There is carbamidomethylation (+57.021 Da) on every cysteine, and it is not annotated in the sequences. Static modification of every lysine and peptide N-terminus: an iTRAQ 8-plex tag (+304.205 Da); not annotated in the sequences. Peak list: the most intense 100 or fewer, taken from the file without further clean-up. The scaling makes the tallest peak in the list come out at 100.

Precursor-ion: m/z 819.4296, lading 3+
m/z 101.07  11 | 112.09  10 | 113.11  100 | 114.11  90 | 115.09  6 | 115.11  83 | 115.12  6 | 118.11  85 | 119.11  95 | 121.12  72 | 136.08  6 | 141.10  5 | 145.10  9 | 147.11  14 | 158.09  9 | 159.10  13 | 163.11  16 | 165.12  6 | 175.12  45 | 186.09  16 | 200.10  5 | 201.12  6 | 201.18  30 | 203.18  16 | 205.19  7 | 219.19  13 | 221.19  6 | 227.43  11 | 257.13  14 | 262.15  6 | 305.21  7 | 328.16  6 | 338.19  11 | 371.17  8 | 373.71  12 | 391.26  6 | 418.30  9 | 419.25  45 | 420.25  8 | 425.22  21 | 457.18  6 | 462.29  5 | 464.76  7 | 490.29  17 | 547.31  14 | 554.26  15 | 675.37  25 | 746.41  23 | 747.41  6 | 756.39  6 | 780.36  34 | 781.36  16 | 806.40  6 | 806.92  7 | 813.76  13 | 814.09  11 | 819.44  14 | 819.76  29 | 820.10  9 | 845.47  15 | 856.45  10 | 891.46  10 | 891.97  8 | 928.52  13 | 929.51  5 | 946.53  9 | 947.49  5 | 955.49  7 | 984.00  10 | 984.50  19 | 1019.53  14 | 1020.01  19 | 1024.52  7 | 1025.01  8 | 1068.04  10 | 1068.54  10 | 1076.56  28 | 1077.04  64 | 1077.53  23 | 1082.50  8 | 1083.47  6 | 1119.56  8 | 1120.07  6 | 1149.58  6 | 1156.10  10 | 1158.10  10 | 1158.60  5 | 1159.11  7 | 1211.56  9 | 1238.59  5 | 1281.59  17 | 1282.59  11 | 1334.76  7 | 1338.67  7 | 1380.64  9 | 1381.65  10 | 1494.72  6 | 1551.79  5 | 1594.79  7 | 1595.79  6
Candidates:
1. NAGQAVTIVAQYRPEEYSR [confident]
PTMs: only the fixed ones
Matched intensity: 66%
Backbone bonds with an ion: 12 of 18
From protein: Disks large homolog 1 (DLG1, A0A452E2S1)
Protein's organism: Capra hircus
Precursor neutral mass: 2455.267 Da
Stretches of unproven order: I8-R13, P14-E15
Fragment assignments: 101.07 is Imm-Q, 112.09 is Imm-R-NH3, 113.11 is reporter, 114.11 is reporter, 115.11 is reporter, 115.12 is reporter, 118.11 is reporter, 119.11 is reporter, 121.12 is reporter, 136.08 is Imm-Y, 158.09 is y1-NH3, 175.12 is y1, 257.13 is internal AGQ, 262.15 is y2, 305.21 is intact tag, 328.16 is internal AGQA, 391.26 is a1, 419.25 is b1, 420.25 is b1 M+1, 425.22 is y3, 462.29 is a2, 490.29 is b2, 547.31 is b3, 554.26 is y4, 675.37 is b4, 746.41 is b5, 747.41 is b5 M+1, 780.36 is y6, 781.36 is y6 M+1, 806.40 is y13++, 813.76 is precursor-NH3+++, 814.09 is precursor-NH3+++ M+1, 819.44 is precursor+++, 845.47 is b6, 891.46 is y15++, 891.97 is y15++ M+1, 928.52 is b7-H2O, 929.51 is b7-NH3, 946.53 is b7, 955.49 is y16++, 984.00 is y17++, 984.50 is y17++ M+1, 1019.53 is y18++, 1082.50 is y8-NH3, 1281.59 is y10-NH3, 1282.59 is y10-NH3 M+1, 1380.64 is y11-NH3, 1381.65 is y11-NH3 M+1, 1594.79 is y13-NH3, 1595.79 is y13-NH3 M+1

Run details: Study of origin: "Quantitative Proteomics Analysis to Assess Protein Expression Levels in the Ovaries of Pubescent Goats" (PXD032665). Biological source: Capra hircus. Conditions of this sample: strain: Anhui white goat; material: ovary; itraq mix: prepubertal and pubertal ovaries. Enzyme: trypsin. Instrument for these spectra: Q Exactive HF.